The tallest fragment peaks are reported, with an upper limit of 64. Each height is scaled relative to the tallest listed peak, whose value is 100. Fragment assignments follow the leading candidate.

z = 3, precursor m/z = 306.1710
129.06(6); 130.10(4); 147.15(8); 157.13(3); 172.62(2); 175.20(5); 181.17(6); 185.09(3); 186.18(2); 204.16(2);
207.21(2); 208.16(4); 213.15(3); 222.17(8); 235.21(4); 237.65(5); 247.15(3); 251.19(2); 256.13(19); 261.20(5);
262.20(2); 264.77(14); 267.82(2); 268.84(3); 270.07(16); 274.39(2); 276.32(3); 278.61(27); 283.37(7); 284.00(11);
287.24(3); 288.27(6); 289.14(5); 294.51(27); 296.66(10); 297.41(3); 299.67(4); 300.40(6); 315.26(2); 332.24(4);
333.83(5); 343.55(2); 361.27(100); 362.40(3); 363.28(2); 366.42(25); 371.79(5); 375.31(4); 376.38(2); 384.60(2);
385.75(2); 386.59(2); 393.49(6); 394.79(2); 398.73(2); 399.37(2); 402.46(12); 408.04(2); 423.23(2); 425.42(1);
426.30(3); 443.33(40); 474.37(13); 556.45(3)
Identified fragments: 175.20 (y1 +R) | 361.27 (y2 +W) | 474.37 (y3 +L) | 366.42 (y5++ +EQ) | 443.33 (b4) | 222.17 (b4++) | 556.45 (b5 +L) | 278.61 (b5++) | 287.24 (a3) | 270.07 (b5-H2O++ or b5-NH3++) | 362.40 (y2 isotope)
Proposed peptide: KGEQLWR, confident
Modifications: none | Precursor error: -1.6 ppm | Residues whose order the peaks leave open: K1-G2, E3-Q4

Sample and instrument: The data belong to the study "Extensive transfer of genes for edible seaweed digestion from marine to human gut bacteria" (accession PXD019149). The sample is from Bacteroides thetaiotaomicron. Sample conditions: strain: 3731. Digestion enzyme: trypsin. Fragmentation was carried out by CID, with LTQ Orbitrap Classic as the instrument. Fragments were measured at unit resolution, so match them within 0.5 m/z.